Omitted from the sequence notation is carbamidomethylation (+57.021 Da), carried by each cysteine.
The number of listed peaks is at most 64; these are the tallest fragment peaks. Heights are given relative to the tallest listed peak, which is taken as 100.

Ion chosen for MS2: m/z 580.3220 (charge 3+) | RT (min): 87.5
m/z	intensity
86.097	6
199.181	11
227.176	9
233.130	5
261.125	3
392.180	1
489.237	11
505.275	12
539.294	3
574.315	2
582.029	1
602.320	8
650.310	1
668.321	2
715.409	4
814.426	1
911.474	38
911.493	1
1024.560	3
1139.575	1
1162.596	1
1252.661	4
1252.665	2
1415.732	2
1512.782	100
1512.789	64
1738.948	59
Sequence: ILPYLDIPFQHASPK, probability 0.70; alternatively LLPYLDIPFQHASPK, probability 0.30
What each peak is under the best match:
1512.78: y13
1738.95: p
911.47: y8
489.24: internal-PYLD
199.18: a2
227.18: b2
602.32: internal-PYLDI
86.10: immonium L/I
233.13: internal-PY-CO
715.41: b6
1024.56: y9
261.13: internal-PY
539.29: y5
574.32: p-H2O^3
1415.73: y12
1252.67: y11
1139.58: y10
814.43: y7
392.18: internal-YLD

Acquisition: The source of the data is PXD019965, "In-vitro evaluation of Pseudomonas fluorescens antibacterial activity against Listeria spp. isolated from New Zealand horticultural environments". Species sampled: Pseudomonas fluorescens. Digestion of the proteins employed trypsin. The peptides were measured on TripleTOF 6600.